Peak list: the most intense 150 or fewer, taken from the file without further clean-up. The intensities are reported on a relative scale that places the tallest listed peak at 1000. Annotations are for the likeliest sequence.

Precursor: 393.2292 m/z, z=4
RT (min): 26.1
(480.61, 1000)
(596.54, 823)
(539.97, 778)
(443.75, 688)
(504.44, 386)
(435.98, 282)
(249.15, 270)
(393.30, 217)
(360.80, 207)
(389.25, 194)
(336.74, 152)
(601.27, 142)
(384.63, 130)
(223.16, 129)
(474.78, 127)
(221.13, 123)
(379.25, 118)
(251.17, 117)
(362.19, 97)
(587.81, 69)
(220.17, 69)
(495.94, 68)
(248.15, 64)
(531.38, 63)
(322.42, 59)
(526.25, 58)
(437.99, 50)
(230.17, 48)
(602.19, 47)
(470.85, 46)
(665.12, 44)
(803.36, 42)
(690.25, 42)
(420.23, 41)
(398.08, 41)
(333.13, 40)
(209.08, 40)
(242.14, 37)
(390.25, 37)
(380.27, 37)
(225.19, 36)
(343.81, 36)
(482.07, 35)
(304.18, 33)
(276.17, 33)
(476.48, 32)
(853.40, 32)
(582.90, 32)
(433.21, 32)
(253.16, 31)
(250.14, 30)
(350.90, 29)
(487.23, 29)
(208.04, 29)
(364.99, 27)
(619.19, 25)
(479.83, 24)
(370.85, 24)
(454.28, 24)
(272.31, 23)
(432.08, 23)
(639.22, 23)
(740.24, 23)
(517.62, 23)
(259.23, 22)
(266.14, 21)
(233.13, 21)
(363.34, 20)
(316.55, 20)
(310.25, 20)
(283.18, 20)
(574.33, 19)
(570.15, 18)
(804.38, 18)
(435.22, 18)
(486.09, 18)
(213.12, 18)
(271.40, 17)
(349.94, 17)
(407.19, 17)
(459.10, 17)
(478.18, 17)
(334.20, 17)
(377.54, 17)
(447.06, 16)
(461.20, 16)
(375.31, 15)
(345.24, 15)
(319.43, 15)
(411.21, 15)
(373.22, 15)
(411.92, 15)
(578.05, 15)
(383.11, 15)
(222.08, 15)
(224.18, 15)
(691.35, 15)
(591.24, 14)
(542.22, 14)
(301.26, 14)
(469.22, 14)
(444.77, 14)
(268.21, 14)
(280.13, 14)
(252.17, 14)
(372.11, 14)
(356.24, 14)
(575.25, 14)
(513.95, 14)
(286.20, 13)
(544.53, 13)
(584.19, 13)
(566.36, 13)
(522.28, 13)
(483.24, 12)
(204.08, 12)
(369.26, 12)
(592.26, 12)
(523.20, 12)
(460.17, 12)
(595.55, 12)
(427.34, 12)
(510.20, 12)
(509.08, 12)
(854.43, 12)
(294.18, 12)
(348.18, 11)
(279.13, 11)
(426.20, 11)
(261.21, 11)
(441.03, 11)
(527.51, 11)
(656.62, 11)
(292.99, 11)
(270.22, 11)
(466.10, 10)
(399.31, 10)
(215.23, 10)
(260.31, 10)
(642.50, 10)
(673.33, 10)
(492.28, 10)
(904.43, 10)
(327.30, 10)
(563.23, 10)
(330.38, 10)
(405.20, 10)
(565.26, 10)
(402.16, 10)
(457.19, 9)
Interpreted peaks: 242.14 b2; 276.17 y2; 336.74 y8^3; 362.19 b3-NH3; 363.34 b3-NH3 13C; 379.25 b3 or y6^2; 389.25 y3; 390.25 y3 13C; 435.98 y7^2; 443.75 y11^3; 504.44 y4 or y8^2; 539.97 y9^2; 596.54 y10^2; 601.27 y5; 602.19 y5 13C
Suggested sequence: LQHLAHLRPDLTR
Match confidence: secure, 99%
Modifications: none
Elemental formula: C69H116N24O18
Mass error: -1.4 ppm
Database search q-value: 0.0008
Source protein: Septum site-determining protein MinC (minC, Q01463)
Protein's organism: Bacillus subtilis

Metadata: Taxon: Bacillus subtilis subsp. subtilis NCIB 3610 = ATCC 6051 = DSM 10. The sample: strain: NCIB 3610; material: pellicle biofilm cells; time: 28 h. Enzyme used for proteolysis: trypsin. Fragmentation | HCD. Fragment m/z values are accurate only to about 0.5.